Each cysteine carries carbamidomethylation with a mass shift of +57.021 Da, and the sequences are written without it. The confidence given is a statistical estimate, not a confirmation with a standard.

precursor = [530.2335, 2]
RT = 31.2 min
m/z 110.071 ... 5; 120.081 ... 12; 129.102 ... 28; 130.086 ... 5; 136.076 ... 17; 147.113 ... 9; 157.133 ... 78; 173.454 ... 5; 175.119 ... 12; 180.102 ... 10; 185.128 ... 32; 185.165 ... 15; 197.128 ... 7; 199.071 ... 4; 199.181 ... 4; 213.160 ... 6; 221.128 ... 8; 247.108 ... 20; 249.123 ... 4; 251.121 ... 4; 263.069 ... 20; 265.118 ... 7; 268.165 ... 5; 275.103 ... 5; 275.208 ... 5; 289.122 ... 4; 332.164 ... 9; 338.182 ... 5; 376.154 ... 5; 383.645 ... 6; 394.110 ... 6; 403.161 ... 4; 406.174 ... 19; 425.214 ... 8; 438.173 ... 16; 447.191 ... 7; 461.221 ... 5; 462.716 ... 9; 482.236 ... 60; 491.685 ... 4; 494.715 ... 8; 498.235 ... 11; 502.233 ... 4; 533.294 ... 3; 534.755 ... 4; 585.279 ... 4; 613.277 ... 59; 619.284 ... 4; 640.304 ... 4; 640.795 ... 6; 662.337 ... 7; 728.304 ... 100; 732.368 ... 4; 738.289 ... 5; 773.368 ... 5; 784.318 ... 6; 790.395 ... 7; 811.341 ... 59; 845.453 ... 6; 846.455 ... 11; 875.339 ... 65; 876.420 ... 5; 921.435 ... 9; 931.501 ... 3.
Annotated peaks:
ion	m/z
y1+	175.119
y2+	338.182
y3+	425.214
y4+	482.236
y5+	613.277
y6+	728.304
y7+	875.339
y7++	438.173
y8++	494.715
b2+	185.128
b3+	332.164
b4+	447.191
y7-CH4SO+	811.341
y7-CH4SO++	406.174
y8-CH4SO++	462.716
b3-CH4SO+	268.165
a2+	157.133
precursor-CH4SO++	498.235
int. M(+15.99)D	263.069
int. LM(+15.99)D	376.154
int. M(+15.99)DM	394.110
immonium Y	136.076
Top candidate: ALM(+15.99)DMGSYR (0.99)
Modified residues: oxidation on M3; Precursor error: -0.1 ppm; Bonds covered: 8 of 8; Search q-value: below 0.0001

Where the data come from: The study's record names Sulfurospirillum multivorans and Sulfurospirillum cavolei NBRC 109482. Recorded for this sample: material: cells; extract: crude extract, short SDS gel cleanup. Digestion of the proteins employed trypsin. Fragmentation was carried out by HCD, with Orbitrap Fusion as the instrument.